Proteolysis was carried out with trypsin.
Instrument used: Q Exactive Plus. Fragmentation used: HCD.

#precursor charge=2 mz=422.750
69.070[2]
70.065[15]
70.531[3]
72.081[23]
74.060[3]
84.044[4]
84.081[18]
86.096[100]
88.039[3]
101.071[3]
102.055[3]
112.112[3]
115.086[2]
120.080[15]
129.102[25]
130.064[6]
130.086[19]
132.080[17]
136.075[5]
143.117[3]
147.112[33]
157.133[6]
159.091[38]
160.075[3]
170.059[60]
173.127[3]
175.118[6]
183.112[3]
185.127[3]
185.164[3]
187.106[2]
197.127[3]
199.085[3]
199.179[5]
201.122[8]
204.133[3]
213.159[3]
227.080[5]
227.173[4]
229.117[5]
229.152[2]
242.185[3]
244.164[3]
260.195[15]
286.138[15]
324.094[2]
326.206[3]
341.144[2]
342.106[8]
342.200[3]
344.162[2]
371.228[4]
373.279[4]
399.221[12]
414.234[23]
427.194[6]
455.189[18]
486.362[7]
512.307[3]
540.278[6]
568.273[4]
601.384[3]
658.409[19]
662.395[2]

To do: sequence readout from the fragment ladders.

A precursor at m/z 422.750 with charge 2+ means a neutral mass of 843.485 Da.

Reading from the C-terminal end, the y series starts at water plus a proton (19.018):
y1 147.112: +128.094 = K
y2 260.195: +113.083 = L/I
y3 373.279: +113.084 = L/I
y4 486.362: +113.083 = L/I
y5 601.384: +115.022 = D
y6 658.409: +57.025 = G
Taking the last y ion from MH+ leaves 186.08 = W

The matching sequence is WGDLLIK, which has a calculated mass of 843.485 Da. Caveat: nothing in these steps tells L from I.

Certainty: 99%
Assigned peaks:
86.096 → imm(L/I)
159.091 → imm(W)
147.112 → y1
129.102 → y1-H2O
414.234 → p-NH3 2+
658.409 → y6
130.086 → y1-NH3
84.081 → imm(K-NH3)
260.195 → y2
286.138 → internal GDL
399.221 → internal GDLL
201.122 → internal DL-CO
486.362 → y4
229.117 → internal DL
199.179 → internal LL-CO
227.173 → internal LL
373.279 → y3
601.384 → y5
342.200 → internal DLL
242.185 → y2-H2O
88.039 → imm(D)